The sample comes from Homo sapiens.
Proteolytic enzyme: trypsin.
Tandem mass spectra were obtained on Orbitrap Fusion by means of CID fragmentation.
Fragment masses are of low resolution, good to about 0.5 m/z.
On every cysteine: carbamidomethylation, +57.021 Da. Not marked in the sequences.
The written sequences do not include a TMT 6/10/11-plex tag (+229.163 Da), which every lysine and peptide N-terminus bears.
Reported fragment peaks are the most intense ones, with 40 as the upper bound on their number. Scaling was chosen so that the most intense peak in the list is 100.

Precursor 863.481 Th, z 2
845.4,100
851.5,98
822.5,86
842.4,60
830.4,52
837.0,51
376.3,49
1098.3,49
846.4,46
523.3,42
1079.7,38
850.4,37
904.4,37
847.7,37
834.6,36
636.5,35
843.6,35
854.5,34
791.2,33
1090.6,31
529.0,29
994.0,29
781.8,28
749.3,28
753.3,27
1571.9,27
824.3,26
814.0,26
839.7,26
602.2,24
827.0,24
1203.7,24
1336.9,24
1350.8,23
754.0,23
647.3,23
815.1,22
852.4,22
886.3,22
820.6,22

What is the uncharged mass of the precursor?
1724.947 Da, from (m/z − 1.00728) × 2.

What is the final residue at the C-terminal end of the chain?
Residue: lysine (K).

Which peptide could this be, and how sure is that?
1. CWAGSLWLFK, very strong, 99%

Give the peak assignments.
376.3,y1
523.3,y2
636.5,y3
647.3,b3
822.5,y4
854.5,precursor-H2O 2+
886.3,b6-H2O
904.4,b6
1079.7,y7
1090.6,b7
1203.7,b8
1336.9,y9
1350.8,b9